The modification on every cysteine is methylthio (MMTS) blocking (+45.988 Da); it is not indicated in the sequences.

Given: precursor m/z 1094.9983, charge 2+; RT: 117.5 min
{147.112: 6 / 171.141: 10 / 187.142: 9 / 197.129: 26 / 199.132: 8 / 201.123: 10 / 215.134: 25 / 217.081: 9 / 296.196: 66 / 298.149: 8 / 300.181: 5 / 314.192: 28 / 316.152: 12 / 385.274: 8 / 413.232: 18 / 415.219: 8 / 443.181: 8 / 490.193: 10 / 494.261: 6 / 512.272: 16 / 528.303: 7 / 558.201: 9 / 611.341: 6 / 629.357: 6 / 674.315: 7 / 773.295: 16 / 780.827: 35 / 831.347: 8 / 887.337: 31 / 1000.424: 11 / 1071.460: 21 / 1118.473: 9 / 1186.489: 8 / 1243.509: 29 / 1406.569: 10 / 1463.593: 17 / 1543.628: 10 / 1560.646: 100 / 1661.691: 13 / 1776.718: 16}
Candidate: LTVVDTPGYGDAINSQDCFK (firm)
Molecular formula: C94H145N23O33S2
Calculated mass: 2187.9817 Da
Precursor mass error: +0.2 ppm
From protein: Septin-2 (SEPTIN2, Q5ZMH1)
Residues: 96-115
Organism: Gallus gallus
Observed mass: 2187.982 Da
Peaks accounted for: 147.112: y1 | 443.181: y3 | 558.201: y4 | 773.295: y6 | 887.337: y7 | 1000.424: y8 | 1071.460: y9 | 1186.489: y10 | 1243.509: y11 | 1406.569: y12 | 1463.593: y13 | 1560.646: y14 | 780.827: y14(2+) | 1661.691: y15 | 831.347: y15(2+) | 1776.718: y16 | 528.303: b5 | 1543.628: y14-NH3 | 197.129: b2-H2O | 296.196: b3-H2O | 611.341: b6-H2O | 187.142: a2 | 201.123: internal TV | 217.081: internal DT | 316.152: internal VDT | 415.219: internal TVVD | 490.193: internal PGYGD

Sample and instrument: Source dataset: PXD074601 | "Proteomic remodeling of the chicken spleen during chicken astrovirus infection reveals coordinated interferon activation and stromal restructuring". The sample analysed here came from Gallus gallus. Experimental condition: strain: specific-pathogen-free White Leghorn; material: spleen; time: 4 days post-infection. Digestion: trypsin. Mass spectrometer: Q Exactive.